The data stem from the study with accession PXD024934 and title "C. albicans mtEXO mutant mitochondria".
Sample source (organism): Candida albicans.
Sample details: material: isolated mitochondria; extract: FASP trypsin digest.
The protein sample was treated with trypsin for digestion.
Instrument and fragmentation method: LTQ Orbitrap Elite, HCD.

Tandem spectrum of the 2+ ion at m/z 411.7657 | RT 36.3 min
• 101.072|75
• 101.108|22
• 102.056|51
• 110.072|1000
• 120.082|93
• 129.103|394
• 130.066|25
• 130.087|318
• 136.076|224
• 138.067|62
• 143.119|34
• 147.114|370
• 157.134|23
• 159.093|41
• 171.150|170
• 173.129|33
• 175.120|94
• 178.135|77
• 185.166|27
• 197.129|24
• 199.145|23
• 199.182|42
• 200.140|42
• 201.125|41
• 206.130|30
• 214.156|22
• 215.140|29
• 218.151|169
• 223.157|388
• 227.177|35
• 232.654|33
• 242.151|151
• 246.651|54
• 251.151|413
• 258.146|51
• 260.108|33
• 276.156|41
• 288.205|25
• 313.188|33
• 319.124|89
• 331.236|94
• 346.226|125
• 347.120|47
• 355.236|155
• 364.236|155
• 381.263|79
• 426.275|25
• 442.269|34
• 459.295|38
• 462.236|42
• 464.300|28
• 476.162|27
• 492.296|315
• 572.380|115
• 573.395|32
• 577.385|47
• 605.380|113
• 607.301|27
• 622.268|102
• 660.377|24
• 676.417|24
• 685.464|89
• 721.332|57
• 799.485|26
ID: HLIQLAK
Probability: 99%
Modifications: none; Elemental formula: C38H67N11O9; Calculated monoisotopic mass: 821.5123 Da; Error: +5.5 ppm; Intensity explained: 73%; Bond coverage: 6 of 6; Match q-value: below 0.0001; From protein: Carboxymuconolactone decarboxylase-like domain-containing protein (CAALFM_C111890WA, Q5A3J2); Protein positions: 70-76; Organism: Candida albicans; Measured neutral mass: 821.517 Da; Order not fixed by the main ion series: none
Ion assignments:
y1 147.11
y2 218.15
y3 331.24
y4 459.30
y5 572.38
y6 685.46
b2 251.15
b3 364.24
b4 492.30
b4++ 246.65
b5 605.38
b6 676.42
y1-H2O 129.10
y1-NH3 130.09
y2-H2O 200.14
y2-NH3 201.13
y4-NH3 442.27
b3-H2O 346.23
a2 223.16
a4 464.30
a5 577.39
internal LI-CO 199.18
internal IQ-CO 214.16
internal LI 227.18
internal IQ 242.15
internal QLA 313.19
internal LIQ 355.24
internal IQLA 426.28
imm(Q) 101.07
imm(K) 101.11
imm(H) 110.07